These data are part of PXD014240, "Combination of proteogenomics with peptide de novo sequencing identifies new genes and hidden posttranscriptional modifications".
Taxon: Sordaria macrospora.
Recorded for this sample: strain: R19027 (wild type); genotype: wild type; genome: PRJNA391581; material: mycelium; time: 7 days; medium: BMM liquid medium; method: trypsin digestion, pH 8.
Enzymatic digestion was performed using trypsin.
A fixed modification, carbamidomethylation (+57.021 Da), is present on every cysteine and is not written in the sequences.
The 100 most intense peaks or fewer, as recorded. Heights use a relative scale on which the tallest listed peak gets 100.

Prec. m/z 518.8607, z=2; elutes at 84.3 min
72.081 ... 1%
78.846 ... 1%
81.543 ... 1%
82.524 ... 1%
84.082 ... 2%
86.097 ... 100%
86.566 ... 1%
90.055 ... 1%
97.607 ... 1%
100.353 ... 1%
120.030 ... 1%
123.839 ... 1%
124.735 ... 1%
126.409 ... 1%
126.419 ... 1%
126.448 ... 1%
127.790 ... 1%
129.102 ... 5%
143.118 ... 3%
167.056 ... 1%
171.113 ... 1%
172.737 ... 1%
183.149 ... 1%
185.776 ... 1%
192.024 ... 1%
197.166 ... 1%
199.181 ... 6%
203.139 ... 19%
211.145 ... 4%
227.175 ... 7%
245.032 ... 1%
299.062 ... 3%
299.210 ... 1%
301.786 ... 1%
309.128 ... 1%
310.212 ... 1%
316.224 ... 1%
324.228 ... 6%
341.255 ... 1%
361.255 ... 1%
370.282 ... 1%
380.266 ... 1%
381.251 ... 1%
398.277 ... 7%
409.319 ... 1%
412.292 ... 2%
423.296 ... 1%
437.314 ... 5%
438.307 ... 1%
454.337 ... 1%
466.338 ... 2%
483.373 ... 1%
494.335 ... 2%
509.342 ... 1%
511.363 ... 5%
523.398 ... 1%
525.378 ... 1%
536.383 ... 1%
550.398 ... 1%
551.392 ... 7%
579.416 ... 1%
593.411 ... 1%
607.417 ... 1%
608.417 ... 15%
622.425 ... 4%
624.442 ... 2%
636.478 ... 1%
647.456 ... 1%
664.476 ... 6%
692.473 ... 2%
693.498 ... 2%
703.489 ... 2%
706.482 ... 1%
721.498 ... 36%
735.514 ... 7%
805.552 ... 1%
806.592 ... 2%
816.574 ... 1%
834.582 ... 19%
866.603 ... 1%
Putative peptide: GIKVPLILLA (confidence 99%)
PTMs: none; Molecular formula: C51H93N11O11; Calculated monoisotopic mass: 1035.7056 Da; Mass error: +1.2 ppm; Bonds covered: 7 of 9; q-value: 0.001; Cleavage: one end was not made by the enzyme
Fragment ions:
m/z 90.055: y_1
m/z 203.139: y_2
m/z 316.224: y_3
m/z 866.603: y_8
m/z 171.113: b_2
m/z 299.210: b_3
m/z 398.277: b_4
m/z 608.417: b_6
m/z 721.498: b_7
m/z 361.255: b_7 2+
m/z 834.582: b_8
m/z 380.266: b_4-H2O
m/z 381.251: b_4-NH3
m/z 703.489: b_7-H2O
m/z 816.574: b_8-H2O
m/z 143.118: a_2
m/z 370.282: a_4
m/z 806.592: a_8
m/z 183.149: int. PL-CO
m/z 199.181: int. LI-CO
m/z 211.145: int. PL
m/z 227.175: int. LI
m/z 310.212: int. VPL
m/z 324.228: int. PLI
m/z 341.255: int. IKV
m/z 423.296: int. VPLI
m/z 437.314: int. PLIL
m/z 438.307: int. IKVP
m/z 550.398: int. PLILL
m/z 72.081: imm. V
m/z 84.082: imm. K-NH3
m/z 86.097: imm. L/I